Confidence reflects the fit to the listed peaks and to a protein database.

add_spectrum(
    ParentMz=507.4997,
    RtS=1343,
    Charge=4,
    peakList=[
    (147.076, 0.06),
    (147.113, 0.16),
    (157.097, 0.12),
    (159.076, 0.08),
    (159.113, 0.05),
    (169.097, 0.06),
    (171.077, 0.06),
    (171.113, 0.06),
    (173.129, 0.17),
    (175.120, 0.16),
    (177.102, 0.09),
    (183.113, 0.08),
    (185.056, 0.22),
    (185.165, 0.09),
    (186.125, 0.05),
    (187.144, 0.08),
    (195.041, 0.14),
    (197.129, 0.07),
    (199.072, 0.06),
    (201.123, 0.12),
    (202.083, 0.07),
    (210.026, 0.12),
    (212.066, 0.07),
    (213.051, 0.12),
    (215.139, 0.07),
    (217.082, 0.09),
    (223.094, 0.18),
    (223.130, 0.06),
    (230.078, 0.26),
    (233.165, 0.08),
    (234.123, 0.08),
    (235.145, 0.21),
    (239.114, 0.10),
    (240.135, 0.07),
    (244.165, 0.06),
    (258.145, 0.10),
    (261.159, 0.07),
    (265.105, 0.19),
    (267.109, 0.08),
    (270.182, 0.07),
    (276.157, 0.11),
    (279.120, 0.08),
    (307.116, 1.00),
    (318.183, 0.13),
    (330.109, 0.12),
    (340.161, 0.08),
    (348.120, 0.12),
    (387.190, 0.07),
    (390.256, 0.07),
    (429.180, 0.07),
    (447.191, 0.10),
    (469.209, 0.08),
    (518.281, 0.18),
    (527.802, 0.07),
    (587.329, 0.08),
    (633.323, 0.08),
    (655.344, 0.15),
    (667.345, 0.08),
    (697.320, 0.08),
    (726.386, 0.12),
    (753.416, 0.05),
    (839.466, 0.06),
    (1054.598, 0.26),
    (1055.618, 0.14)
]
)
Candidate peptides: {"DNYVTTHEVEIAHLEEK": "very high"}
Modified residues: none
Chemical formula: C88H135N23O32
Monoisotopic mass: 2025.9643 Da
Precursor mass error: +2.6 ppm
Bonds covered: 8 of 16
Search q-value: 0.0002
Source protein: Putative Quinol-cytochrome c reductase, FeS subunit, modulated with PRC-barrel (Modular protein) (NITMOv2_0734, A0A0K2G8A8)
Precursor neutral mass: 2025.970 Da
Marked peaks: 147.113 is y(1) | 276.157 is y(2) | 518.281 is y(4) | 655.344 is y(5) | 726.386 is y(6) | 839.466 is y(7) | 667.345 is y(11)++ | 230.078 is b(2) | 258.145 is y(2)-H2O | 387.190 is y(3)-H2O | 212.066 is b(2)-H2O | 213.051 is b(2)-NH3 | 202.083 is a(2) | 340.161 is int(TTH) | 469.209 is int(TTHE)

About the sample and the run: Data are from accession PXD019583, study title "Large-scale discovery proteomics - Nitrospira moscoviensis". The sample derives from Nitrospira moscoviensis. Sample details: strain: M-1; genome: NZ_CP011801.1; material: cells; medium: NOB mineral salts medium with nitrite; setting: membrane bioreactor, steady state; extract: membrane protein fraction (DDM solubilised). Digested with trypsin. Acquisition instrument: Q Exactive.